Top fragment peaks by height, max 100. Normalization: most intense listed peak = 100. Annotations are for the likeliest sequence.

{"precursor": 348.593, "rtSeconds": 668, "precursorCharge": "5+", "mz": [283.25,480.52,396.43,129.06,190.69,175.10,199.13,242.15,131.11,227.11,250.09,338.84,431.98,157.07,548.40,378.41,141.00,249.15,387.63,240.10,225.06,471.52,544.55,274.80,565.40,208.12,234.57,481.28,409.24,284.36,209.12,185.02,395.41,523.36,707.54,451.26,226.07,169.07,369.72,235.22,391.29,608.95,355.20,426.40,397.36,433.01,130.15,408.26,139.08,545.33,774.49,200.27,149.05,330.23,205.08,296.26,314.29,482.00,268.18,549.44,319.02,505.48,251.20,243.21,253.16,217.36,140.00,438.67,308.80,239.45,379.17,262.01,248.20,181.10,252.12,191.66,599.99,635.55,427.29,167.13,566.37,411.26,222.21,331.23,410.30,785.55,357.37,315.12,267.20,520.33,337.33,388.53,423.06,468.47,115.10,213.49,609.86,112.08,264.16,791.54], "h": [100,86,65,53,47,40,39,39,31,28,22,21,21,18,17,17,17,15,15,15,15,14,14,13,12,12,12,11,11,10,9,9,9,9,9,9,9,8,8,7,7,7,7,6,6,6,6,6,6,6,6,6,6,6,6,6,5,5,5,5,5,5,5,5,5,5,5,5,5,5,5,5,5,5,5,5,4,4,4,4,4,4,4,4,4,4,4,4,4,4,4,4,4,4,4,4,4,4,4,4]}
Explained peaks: 175.10: y1 +R; 565.40: y4 +PHR; 283.25: y4(2+); 791.54: y6 +PE; 396.43: y6(2+); 431.98: y7(2+) +A; 480.52: y8(2+) +P; 544.55: y9(2+) +K; 242.15: b2 +LQ; 451.26: y3-17; 225.06: b2-17; 409.24: b4-17; 523.36: b5 or b10(2+); 410.30: b4-17+i; 566.37: y4+i
Best hit: LQPSPEKPAPEPHRR, 0.99
Modifications: none | Molecular formula: C76H123N25O22 | Share of listed intensity explained: 36% | Backbone bonds with an ion: 7 of 14 | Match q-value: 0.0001 | Source protein: Pseudouridine synthase (KEC54_21785, A0AAX3WC06) | Organism: Methylorubrum extorquens | Order taken from the database: L1-Q2, P3-E6, P10-E11, P12-R14

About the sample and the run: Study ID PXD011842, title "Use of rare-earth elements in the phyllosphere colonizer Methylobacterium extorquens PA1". The sample is from Methylorubrum extorquens PA1. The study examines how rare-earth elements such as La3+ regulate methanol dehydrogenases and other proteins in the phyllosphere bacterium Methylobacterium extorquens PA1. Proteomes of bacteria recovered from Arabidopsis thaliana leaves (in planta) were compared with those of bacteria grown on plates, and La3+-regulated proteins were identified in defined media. The sample: strain: PA1; material: bacterial cells. Proteins were proteolysed with trypsin. Precursors were fragmented using HCD; instrument: Orbitrap Fusion. Fragments were measured at unit resolution, so match them within 0.5 m/z.